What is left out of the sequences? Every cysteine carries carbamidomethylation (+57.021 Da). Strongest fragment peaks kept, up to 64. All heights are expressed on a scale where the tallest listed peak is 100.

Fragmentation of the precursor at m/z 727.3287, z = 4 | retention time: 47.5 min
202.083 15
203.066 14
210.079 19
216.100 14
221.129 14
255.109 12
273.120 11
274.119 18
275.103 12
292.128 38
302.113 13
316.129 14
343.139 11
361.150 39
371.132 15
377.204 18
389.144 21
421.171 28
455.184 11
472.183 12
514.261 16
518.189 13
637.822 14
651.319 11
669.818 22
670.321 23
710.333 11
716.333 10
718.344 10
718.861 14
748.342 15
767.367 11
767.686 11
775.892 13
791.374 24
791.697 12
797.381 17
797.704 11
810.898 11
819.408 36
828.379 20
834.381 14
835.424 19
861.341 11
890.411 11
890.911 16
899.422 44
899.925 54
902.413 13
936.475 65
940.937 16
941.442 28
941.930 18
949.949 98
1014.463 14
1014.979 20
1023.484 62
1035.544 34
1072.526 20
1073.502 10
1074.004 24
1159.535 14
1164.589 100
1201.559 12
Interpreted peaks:
b2 203.066
int. GNT-18 255.109
int. GNT 273.120
int. N(deam)W-28 274.119
int. N(deam)W 302.113
int. WE 316.129
a3 361.150
b3-18 371.132
y3 377.204
b3 389.144
y4 514.261
b4 518.189
y5 651.319
y11^2 669.818
y11^2 iso1 670.321
y18^3 716.333
y6-17 748.342
y13^2 775.892
y14-17^2 810.898
y14^2 819.408
b8 861.341
y15-18^2 890.411
y15-17^2 890.911
y15^2 899.422
y15^2 iso1 899.925
y7 902.413
y16-18^2 940.937
y16-17^2 941.442
y16^2 949.949
y17-18^2 1014.463
y17-17^2 1014.979
y17^2 1023.484
y9 1072.526
y18^2 1074.004
y20^2 1159.535
y10 1201.559
ID: SN(deam)WEAGNTFTCSVLHEGLHNHHTEK, highly likely, 95%
Chemical formula: C124H180N38O42S
Monoisotopic mass: 2905.2838 Da
Precursor mass error: +0.6 ppm
Intensity explained: 58%
Backbone bonds with an ion: 17 of 24
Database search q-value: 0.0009
Observed mass: 2905.286 Da

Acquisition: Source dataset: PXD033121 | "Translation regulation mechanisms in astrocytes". The sample under study is from Mus musculus. Peptides were produced with trypsin as the protease. The measurements used Q Exactive HF as the mass spectrometer and HCD for fragmentation.